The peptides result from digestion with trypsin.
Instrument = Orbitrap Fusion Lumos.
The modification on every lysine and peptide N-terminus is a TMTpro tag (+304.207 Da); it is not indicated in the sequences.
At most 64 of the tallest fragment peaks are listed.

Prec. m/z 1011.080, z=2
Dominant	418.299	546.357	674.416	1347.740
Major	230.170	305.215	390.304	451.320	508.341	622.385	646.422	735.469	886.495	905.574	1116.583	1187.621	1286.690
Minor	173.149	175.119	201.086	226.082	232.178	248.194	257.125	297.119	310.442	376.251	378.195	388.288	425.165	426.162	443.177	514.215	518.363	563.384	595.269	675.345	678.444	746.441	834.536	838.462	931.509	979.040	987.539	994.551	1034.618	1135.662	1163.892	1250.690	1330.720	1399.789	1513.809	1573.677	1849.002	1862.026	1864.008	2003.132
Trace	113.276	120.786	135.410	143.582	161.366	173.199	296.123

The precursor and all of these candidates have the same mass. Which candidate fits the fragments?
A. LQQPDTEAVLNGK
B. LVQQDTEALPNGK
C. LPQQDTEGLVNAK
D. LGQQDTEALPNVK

Option A. How many b and y ions does each candidate match? 19 for A, 6 for B, 11 for C and 2 for D.

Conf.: 99%
Assignments: y1 (451.320), y2 (508.341), y3 (622.385), y4 (735.469), y5 (834.536), y6 (905.574), y7 (1034.618), y8 (1135.662), y9 (1250.690), y10 (1347.740), b1 (418.299), b2 (546.357), b3 (674.416), b5 (886.495), b6 (987.539), b7 (1116.583), b8 (1187.621), b9 (1286.690), b11 (1513.809), y10-NH3 (1330.720), a1 (390.304), a2 (518.363), a3 (646.422), int. EA (201.086), int. QQ (257.125), int. PDTE (443.177), int. PDTEA (514.215), whole tag (305.215)